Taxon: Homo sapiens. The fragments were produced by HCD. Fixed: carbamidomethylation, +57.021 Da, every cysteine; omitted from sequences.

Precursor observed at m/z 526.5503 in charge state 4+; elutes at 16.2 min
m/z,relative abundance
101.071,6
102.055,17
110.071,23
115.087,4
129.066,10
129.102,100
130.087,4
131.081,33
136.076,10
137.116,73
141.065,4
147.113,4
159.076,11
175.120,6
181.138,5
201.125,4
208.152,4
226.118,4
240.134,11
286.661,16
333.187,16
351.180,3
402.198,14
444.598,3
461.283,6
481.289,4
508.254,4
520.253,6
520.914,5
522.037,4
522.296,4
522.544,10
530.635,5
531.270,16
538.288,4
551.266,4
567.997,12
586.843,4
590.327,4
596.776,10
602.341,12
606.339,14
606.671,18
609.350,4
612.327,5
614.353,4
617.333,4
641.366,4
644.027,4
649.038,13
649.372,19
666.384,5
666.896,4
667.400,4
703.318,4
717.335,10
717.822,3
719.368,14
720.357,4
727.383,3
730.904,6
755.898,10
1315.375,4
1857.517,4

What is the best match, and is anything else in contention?
SAKDLKEKKEKVEEKASR (0.99)

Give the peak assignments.
imm. E = 102.055, a2 = 131.081, b2-H2O = 141.065, b2 = 159.076, y1 = 175.120, y5-H2O^2 = 286.661, y3 = 333.187, y6-H2O^2 = 351.180, b4 = 402.198, y11^3 = 444.598, y4 = 461.283, precursor-H2O^4 = 522.037, precursor-NH3^4 = 522.296, precursor-NH3^4 isotope = 522.544, y9^2 = 538.288, y14^3 = 567.997, y5 = 590.327, y10^2 = 602.341, y15^3 = 606.339, y15^3 isotope = 606.671, y16^3 = 649.038, y16^3 isotope = 649.372, y11^2 = 666.384, y6 = 719.368, y12^2 = 730.904

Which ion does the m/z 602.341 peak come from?
m/z 602.341 represents y10^2, namely the last 10 residues (KEKVEEKASR), charge 2+.

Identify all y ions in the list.
y1, y3, y4, y5, y6, y9, y10, y11, y12, y14, y15 and y16.

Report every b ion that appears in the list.
b2 and b4.